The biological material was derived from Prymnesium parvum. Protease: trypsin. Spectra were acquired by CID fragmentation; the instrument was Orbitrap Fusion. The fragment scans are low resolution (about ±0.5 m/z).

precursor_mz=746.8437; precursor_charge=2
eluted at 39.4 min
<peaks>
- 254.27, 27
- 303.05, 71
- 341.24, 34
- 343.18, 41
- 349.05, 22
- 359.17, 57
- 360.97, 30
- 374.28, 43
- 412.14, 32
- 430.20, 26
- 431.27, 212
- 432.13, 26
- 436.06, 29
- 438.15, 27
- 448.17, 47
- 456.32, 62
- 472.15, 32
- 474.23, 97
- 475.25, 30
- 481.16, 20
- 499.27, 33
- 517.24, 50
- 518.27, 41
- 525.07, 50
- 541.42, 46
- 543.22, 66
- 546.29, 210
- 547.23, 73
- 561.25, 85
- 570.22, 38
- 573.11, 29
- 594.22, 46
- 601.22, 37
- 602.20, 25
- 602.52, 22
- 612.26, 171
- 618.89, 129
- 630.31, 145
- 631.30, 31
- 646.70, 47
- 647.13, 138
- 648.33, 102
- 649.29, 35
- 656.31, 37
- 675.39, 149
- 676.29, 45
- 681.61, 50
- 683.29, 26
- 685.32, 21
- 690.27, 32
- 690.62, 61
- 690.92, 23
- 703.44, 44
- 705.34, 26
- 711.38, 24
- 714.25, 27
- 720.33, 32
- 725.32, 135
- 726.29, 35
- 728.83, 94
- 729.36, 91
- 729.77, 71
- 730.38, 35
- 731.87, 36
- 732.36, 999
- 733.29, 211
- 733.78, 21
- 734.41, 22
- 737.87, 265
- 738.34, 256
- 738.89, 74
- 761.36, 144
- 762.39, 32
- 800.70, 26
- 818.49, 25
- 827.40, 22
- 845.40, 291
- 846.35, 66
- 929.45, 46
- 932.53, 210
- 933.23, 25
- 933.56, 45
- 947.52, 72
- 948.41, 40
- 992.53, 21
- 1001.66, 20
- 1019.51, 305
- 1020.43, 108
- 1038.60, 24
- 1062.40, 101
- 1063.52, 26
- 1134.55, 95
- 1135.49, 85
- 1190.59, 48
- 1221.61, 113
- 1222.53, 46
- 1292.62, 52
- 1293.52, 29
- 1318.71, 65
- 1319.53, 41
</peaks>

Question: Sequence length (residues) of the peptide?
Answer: The peptide is 15 residues long.

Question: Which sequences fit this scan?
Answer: ISASDSSLGEDGAQR
Chance of being right: 99%
Other possibilities: none

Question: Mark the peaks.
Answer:
254.27,b3-H2O+
341.24,b4-H2O+
359.17,b4+
374.28,y3+
431.27,y4+
432.13,y4+ 13C
456.32,b5-H2O+
474.23,b5+
475.25,b5+ 13C
543.22,b6-H2O+
546.29,y5+
547.23,y5+ 13C
561.25,b6+
630.31,b7-H2O+
631.30,b7-H2O+ 13C
647.13,y13++
648.33,b7+
649.29,b7+ 13C
675.39,y6+
676.29,y6+ 13C
714.25,y7-H2O+
732.36,y7+
733.29,y7+ 13C
737.87,precursor-H2O++
761.36,b8+
762.39,b8+ 13C
818.49,b9+
827.40,y8-H2O+
845.40,y8+
846.35,y8+ 13C
929.45,b10-H2O+
932.53,y9+
947.52,b10+
948.41,b10+ 13C
1019.51,y10+
1020.43,y10+ 13C
1062.40,b11+
1063.52,b11+ 13C
1134.55,y11+
1135.49,y11+ 13C
1190.59,b13+
1221.61,y12+
1222.53,y12+ 13C
1292.62,y13+
1293.52,y13+ 13C
1318.71,b14+
1319.53,b14+ 13C

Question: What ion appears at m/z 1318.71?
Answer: m/z 1318.71, ion b14+, the first 14 residues (ISASDSSLGEDGAQ), charge 1+.